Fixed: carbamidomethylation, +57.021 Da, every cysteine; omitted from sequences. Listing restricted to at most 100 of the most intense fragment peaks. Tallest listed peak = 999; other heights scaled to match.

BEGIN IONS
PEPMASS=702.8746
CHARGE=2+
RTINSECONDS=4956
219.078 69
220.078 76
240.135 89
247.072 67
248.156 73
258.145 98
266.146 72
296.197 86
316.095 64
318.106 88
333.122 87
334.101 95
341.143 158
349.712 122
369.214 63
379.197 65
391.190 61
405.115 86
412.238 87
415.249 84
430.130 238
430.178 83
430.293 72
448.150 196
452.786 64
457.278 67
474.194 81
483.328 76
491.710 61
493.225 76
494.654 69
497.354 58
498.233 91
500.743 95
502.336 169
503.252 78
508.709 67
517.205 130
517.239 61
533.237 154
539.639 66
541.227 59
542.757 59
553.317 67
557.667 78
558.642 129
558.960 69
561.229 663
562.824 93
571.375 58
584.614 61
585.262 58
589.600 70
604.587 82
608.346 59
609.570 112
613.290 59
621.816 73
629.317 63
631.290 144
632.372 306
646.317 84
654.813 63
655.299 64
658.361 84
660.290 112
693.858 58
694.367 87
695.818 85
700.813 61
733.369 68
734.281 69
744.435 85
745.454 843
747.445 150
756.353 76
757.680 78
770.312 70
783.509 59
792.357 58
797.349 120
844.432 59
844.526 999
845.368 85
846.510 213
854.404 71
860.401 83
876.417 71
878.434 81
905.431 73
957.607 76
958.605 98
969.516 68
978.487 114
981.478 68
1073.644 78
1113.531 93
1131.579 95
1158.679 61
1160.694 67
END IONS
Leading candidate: DMSNIVLMLIQK (very strong, 99%)
Chemical formula: C61H109N15O18S2
Cleavages seen: 6 of 11
Peptide ends: one end was not made by the enzyme
Assigned peaks: a2 at 219.078, b2 at 247.072, y2-NH3 at 258.145, b3-H2O at 316.095, b3 at 334.101, b4-H2O at 430.130, b4 at 448.150, int IVLM at 457.278, b5 at 561.229, y5 at 632.372, b6 at 660.290, parent-H2O++ at 693.858, parent-NH3++ at 694.367, y6 at 745.454, b7-NH3 at 756.353, y7 at 844.526, y8 at 957.607, y10 at 1158.679

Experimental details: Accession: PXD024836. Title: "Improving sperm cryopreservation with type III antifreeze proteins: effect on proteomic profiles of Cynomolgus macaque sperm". The sample: organism: Macaca fascicularis; material: sperm. Proteins were cut into peptides with trypsin. Recorded on timsTOF Pro.